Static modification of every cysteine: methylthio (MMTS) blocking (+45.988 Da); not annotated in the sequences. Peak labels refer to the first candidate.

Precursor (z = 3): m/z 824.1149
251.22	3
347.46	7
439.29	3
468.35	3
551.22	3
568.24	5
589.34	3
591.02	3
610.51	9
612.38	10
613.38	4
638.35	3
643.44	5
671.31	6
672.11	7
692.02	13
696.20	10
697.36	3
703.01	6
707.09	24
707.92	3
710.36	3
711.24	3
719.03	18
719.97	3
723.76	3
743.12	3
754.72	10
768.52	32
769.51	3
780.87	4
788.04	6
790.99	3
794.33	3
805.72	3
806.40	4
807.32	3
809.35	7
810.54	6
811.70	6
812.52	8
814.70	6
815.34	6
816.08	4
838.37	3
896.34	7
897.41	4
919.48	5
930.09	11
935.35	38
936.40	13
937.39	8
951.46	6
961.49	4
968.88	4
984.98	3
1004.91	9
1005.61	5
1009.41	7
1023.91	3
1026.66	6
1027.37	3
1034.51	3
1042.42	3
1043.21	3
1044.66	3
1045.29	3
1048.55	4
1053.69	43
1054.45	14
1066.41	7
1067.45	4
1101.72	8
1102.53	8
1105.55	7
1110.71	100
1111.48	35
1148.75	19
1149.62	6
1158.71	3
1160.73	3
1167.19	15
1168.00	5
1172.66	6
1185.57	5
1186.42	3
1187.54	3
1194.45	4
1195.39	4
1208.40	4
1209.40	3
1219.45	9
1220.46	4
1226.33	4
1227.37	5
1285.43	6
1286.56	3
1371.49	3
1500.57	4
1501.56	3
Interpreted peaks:
mz,ion
612.38,y5
838.37,y7
935.35,y8
1034.51,y9
643.44,y11^2
1004.91,y18^2
1053.69,y19^2
1110.71,y20^2
1167.19,y21^2
251.22,b2
1185.57,b11
719.03,b13^2
768.52,b14^2
930.09,b17^2
1101.72,y20-H2O^2
1148.75,y10 or b21^2
613.38,y5 13C
936.40,y8 13C
1186.42,b11 13C
Candidates:
#1 HINPSPAIELIHNVPPEPKPDR: high
Modified residues: none; Elemental formula: C111H176N32O32; Calculated mass: 2469.3128 Da; Precursor mass error: +4.1 ppm; Explained intensity: 43%; Cleavages seen: 9 of 21; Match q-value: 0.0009; Neutral mass: 2469.323 Da

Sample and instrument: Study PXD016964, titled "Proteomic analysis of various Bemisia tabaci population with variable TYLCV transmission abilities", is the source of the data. The sample originates from Bemisia tabaci. Sample details: material: whole adult insects; medium: cotton seedlings. Protein cleavage by trypsin. Instrument of acquisition: LTQ Orbitrap Velos. Fragment m/z values are accurate only to about 0.5.